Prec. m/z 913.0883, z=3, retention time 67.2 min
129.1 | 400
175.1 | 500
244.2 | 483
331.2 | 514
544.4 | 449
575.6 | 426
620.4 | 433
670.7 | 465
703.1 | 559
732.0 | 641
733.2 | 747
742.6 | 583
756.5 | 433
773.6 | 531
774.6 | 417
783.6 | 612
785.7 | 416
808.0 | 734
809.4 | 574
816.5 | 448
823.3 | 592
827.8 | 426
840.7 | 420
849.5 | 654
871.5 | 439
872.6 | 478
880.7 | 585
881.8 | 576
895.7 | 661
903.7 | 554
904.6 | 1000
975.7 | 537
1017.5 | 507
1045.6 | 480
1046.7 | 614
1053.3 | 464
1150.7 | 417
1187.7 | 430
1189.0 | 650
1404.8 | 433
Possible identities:
#1 VC(cam)QSNLAWSGTEPTC(cam)AAM(ox)NVNVGVR, 90%
Mods: carbamidomethylation on C2, carbamidomethylation on C15 and oxidation on M18; Elemental formula: C112H181N35O39S3; Error: +0.5 ppm; Matched intensity: 24%; Cleavages seen: 7 of 24; Measured neutral mass: 2736.243 Da
Fragment matches:
175.1 → y1
331.2 → y3
544.4 → y5
703.1 → y13++
773.6 → b7
904.6 → y8
975.7 → y9
1046.7 → y10 or b9
1404.8 → y13

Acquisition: Proteins were subjected to digestion with trypsin. Note that the instrument was Orbitrap Eclipse. MS2 resolution: low (0.5 m/z tolerance).